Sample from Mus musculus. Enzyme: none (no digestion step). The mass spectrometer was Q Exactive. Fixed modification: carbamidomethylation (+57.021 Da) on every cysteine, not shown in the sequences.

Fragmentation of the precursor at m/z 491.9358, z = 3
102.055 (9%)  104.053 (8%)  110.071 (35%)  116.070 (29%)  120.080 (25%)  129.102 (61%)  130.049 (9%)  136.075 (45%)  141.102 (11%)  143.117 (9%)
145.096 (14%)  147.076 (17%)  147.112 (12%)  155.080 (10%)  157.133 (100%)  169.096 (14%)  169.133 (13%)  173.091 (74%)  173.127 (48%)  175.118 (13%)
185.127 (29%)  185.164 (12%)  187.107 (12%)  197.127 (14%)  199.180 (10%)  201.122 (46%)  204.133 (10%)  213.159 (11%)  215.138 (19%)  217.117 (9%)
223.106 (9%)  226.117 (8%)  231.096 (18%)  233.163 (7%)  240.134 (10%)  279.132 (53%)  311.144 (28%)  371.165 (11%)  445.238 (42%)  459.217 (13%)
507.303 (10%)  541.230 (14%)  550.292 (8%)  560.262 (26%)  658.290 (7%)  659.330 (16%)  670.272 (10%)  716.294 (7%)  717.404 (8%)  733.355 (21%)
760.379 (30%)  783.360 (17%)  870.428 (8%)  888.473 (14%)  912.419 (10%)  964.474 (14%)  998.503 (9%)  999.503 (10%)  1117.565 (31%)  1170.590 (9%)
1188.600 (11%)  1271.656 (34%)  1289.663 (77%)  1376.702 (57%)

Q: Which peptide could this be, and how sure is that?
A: {"AITATQKTVDGPSGK": 0.99}

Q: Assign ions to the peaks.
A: {"y1-H2O": 129.102, "y1": 147.112, "a2": 157.133, "b2": 185.127, "y2-NH3": 187.107, "y2": 204.133, "y5": 445.238, "y11-H2O^2": 550.292, "y6": 560.262, "y7": 659.330, "y8": 760.379, "y9": 888.473, "y10-NH3": 999.503, "y11": 1117.565, "y13-H2O": 1271.656, "y13": 1289.663}

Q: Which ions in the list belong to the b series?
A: b2.

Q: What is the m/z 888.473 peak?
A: m/z 888.473 is identified as y9, representing the last 9 residues (KTVDGPSGK), charge 1+.

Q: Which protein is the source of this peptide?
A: Glyceraldehyde-3-phosphate dehydrogenase (Gapdh, P16858), residues 178 to 192; the same sequence is also encoded elsewhere (other genes: 3).

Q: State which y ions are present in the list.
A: y1, y2, y5, y6, y7, y8, y9, y11 and y13.